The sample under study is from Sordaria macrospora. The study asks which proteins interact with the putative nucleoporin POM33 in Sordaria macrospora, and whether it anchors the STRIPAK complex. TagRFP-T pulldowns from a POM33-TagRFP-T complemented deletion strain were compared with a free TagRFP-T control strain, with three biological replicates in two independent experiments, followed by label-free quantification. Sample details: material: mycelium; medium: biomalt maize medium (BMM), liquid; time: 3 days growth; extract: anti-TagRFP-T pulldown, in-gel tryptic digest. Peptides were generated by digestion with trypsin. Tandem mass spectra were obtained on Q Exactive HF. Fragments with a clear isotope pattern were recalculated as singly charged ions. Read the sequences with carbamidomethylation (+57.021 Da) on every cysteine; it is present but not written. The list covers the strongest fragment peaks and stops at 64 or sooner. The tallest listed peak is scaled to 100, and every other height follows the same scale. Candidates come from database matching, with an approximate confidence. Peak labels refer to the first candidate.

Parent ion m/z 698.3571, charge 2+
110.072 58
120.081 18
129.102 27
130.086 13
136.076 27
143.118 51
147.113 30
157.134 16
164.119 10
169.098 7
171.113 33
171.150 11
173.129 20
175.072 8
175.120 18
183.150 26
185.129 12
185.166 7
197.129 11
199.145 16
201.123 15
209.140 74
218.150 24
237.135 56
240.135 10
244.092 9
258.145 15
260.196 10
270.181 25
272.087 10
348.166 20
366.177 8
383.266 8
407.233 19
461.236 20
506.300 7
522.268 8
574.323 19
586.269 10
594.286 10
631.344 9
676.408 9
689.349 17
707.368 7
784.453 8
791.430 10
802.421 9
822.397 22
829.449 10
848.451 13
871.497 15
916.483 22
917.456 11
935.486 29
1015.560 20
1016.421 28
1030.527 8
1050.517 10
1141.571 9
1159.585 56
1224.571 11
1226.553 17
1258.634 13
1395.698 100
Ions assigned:
* 110.07 = imm(H)
* 129.10 = y1-H2O
* 130.09 = y1-NH3
* 143.12 = int IG-CO
* 147.11 = y1
* 171.11 = int IG
* 201.12 = y2-NH3
* 209.14 = a2
* 218.15 = y2
* 237.14 = b2
* 244.09 = int GAD
* 348.17 = b3-H2O
* 366.18 = b3
* 461.24 = y5
* 574.32 = y6
* 594.29 = b5
* 689.35 = y7
* 707.37 = b6
* 802.42 = y8
* 822.40 = b7
* 917.46 = y9
* 935.49 = b8
* 1030.53 = y10
* 1141.57 = y11-H2O
* 1159.59 = y11
* 1258.63 = y12
Plausible peptides:
* HVELDIDIGADAK - confident
Modifications: none
Elemental formula: C60H98N16O22
Matched intensity: 51%
Cleavages seen: 10 of 12
Protein match: GOLD domain-containing protein (SMACR_04031, A0A8S8ZSP5)
Residues whose order the peaks leave open: G9-D11